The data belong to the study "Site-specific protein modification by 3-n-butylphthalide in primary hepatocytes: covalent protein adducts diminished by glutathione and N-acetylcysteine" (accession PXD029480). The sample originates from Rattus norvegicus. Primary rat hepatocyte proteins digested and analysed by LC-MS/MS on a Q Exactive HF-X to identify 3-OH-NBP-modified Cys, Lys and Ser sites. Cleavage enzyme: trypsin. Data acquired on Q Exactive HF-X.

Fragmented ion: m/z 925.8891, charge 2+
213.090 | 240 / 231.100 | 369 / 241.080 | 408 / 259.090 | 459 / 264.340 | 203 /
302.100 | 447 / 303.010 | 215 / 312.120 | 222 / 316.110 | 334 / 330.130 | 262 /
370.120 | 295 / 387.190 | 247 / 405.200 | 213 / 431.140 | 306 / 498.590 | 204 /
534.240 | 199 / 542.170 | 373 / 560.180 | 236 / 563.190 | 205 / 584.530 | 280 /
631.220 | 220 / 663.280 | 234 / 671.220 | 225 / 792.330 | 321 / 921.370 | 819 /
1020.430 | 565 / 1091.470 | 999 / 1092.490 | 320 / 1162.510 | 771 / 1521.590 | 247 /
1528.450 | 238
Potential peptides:
- EEEKNKGDEEEEEEK: fairly high
PTMs: none; Chemical formula: C73H115N19O37; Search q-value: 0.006; Residues the ladder does not order: E3-D8, E13-K15
Fragment assignments: y3 = 405.200, y4 = 534.240, y5 = 663.280, y6 = 792.330, y7 = 921.370, b2 = 259.090, y3-H2O = 387.190, b2-H2O = 241.080, b3-H2O = 370.120, a2 = 231.100, int. GDE = 302.100, int. GDEE = 431.140